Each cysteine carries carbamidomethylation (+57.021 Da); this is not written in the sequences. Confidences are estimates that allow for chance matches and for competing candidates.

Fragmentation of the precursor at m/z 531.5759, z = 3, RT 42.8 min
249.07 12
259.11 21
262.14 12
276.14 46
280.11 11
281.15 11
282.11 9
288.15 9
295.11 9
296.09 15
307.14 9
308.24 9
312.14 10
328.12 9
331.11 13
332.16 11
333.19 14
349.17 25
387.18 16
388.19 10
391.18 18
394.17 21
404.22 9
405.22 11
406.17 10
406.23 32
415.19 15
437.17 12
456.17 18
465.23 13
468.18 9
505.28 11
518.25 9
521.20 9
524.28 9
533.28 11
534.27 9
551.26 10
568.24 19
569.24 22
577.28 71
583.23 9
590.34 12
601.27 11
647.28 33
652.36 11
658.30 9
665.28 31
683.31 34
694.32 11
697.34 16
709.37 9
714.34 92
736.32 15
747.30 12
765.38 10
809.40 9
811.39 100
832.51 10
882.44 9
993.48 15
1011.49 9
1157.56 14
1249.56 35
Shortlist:
1) CFQFQAPHVESDK - 0.99
Modified residues: only the fixed ones | Elemental formula: C70H101N19O22S | Calculated mass: 1591.7089 Da | Intensity explained: 31% | Source protein: Alpha-2-macroglobulin-like (LOC115206174, A0A673Y1I8) | Protein positions: 85-97 | Precursor neutral mass: 1591.706 Da
Annotation:
262.14 y2+
349.17 y3+
577.28 y5+
714.34 y6+
811.39 y7+
882.44 y8+
1157.56 y10+
583.23 b4+
280.11 a2+
551.26 FQFQ internal

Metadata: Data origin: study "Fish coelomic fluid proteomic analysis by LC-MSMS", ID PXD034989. Proteins were proteolysed with trypsin. The instrument in this experiment was timsTOF Pro.